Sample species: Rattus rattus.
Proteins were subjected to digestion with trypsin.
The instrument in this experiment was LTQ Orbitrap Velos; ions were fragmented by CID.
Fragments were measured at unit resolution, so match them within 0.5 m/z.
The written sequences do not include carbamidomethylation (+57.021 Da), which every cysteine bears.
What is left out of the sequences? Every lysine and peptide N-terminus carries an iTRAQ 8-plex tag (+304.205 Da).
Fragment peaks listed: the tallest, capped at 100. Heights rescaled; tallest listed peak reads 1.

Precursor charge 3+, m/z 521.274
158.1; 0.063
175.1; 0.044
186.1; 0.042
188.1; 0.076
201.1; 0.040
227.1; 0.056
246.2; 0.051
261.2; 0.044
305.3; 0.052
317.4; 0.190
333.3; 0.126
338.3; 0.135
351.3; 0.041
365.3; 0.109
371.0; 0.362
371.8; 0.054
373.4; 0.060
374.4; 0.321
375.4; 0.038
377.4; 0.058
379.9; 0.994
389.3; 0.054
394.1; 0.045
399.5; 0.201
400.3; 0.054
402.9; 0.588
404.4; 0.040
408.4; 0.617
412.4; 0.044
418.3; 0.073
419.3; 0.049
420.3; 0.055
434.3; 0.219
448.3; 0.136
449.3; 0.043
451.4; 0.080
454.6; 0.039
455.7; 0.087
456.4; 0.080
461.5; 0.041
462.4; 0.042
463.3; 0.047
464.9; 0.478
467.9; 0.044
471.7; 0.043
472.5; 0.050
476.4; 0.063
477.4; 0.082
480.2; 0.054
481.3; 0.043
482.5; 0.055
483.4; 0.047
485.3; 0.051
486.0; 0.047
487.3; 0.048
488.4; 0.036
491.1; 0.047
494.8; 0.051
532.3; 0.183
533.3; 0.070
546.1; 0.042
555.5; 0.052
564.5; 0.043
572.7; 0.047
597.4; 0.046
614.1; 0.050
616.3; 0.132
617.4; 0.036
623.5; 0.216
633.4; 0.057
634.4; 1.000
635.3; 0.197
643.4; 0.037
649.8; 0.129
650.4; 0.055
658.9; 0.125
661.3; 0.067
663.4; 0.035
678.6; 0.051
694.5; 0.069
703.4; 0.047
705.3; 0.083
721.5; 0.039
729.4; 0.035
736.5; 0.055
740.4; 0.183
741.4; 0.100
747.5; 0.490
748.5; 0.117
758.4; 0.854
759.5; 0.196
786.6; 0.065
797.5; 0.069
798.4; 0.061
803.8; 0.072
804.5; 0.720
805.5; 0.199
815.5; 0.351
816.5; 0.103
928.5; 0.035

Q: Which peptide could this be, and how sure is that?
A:
1) EAELGPENTAAR	0.99

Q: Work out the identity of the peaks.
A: y1 at 175.1, y2 at 246.2, y3 at 317.4, b4^2+ at 374.4, y7^2+ at 379.9, y8-H2O^2+ at 399.5, b5^2+ at 402.9, y8^2+ at 408.4, y4 at 418.3, b1 at 434.3, b6^2+ at 451.4, y9^2+ at 464.9, a2 at 477.4, y5 at 532.3, y5 13C at 533.3, b3-H2O at 616.3, b3-H2O 13C at 617.4, b9^2+ at 623.5, b3 at 634.4, b3 13C at 635.3, b10^2+ at 658.9, y6 at 661.3, b4-H2O at 729.4, y7-H2O at 740.4, y7-H2O 13C at 741.4, b4 at 747.5, b4 13C at 748.5, y7 at 758.4, y7 13C at 759.5, b5 at 804.5, b5 13C at 805.5, y8 at 815.5, y8 13C at 816.5, y9 at 928.5

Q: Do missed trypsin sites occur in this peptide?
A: No missed cleavages.

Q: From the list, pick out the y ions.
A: y1, y2, y3, y4, y5, y6, y7, y8 and y9.